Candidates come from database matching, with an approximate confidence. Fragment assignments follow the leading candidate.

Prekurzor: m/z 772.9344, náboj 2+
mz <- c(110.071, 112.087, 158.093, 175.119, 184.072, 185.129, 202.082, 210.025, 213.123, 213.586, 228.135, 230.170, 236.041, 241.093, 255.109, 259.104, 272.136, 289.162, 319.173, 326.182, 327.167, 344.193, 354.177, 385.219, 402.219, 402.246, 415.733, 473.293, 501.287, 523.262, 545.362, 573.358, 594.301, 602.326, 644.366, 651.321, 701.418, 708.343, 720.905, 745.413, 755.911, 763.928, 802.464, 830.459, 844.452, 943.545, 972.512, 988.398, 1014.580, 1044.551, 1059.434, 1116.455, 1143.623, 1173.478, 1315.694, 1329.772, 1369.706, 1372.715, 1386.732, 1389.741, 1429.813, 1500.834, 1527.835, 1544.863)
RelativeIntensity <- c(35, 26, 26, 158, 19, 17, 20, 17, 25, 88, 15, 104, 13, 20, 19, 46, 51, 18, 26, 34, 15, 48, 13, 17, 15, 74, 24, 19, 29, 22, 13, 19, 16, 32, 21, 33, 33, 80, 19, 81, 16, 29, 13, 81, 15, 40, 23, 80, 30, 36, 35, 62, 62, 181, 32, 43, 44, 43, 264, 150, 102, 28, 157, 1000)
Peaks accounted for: {"175.119": "y1", "289.162": "y2", "402.246": "y3", "602.326": "y5", "844.452": "y7", "972.512": "y8", "1329.772": "y9", "573.358": "b3", "701.418": "b4", "830.459": "b5", "415.733": "b5^2", "943.545": "b6", "1014.580": "b7", "1143.623": "b8", "158.093": "y1-NH3", "272.136": "y2-NH3", "385.219": "y3-NH3", "545.362": "a3", "802.464": "a5", "763.928": "p-H2O^2", "1544.863": "p", "112.087": "immonium R-NH3", "230.170": "tag ion"}
Interpretation: NTK[+229.1629]QEIAEINR
Certainty: 0.99
Modifications: a TMT 6/10/11-plex tag on K3
Molecular formula: C62[13C]4H114N19[15N]O22
Monoisotopic mass: 1543.8521 Da
Share of listed intensity explained: 49%
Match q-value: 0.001
Neutral mass: 1543.854 Da
Residues the ladder does not order: N1-T2

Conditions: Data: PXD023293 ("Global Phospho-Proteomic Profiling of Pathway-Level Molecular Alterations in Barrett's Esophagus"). The sample was taken from Homo sapiens. Experimental condition: material: esophageal biopsy; multiplexed: Barrett's esophagus, paired adjacent normal and non-Barrett's control biopsies. Enzymatic digestion was performed using trypsin. The instrument was Q Exactive HF-X. Multiply charged fragments may be listed at their singly charged m/z, since the data were charge-deconvoluted.